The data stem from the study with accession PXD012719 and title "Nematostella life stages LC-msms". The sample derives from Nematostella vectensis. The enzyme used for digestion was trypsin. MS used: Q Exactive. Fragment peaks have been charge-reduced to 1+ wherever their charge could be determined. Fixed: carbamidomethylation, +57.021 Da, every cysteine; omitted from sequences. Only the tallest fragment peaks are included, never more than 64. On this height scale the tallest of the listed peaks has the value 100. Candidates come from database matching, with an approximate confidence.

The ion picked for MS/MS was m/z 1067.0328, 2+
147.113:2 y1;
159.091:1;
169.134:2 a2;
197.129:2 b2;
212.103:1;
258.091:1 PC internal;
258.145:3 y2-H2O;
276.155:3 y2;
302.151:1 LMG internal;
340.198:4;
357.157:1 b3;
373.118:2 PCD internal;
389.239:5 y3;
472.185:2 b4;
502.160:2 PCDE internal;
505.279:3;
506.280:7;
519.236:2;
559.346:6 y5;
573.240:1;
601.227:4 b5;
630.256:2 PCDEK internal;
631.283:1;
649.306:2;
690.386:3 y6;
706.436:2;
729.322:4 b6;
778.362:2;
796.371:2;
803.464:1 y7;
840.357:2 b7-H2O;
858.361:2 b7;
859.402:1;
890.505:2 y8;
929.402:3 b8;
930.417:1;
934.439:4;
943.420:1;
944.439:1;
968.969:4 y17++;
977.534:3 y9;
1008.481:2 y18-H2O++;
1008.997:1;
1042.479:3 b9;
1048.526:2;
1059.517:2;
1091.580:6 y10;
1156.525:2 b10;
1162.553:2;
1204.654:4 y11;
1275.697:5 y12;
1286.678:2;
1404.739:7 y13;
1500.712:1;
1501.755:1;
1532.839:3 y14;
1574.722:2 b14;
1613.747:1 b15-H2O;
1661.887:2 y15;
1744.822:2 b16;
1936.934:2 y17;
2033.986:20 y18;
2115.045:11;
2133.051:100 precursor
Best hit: VPCDEKEALNSSLMGLLEK (0.99)
Modifications: only the fixed ones | Chemical formula: C90H153N23O32S2 | Calculated monoisotopic mass: 2132.0493 Da | Precursor error: +0.8 ppm | Intensity explained: 79% | Backbone bonds with an ion: 17 of 18 | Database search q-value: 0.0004 | Measured neutral mass: 2132.051 Da | Residues whose order the peaks leave open: G15-L16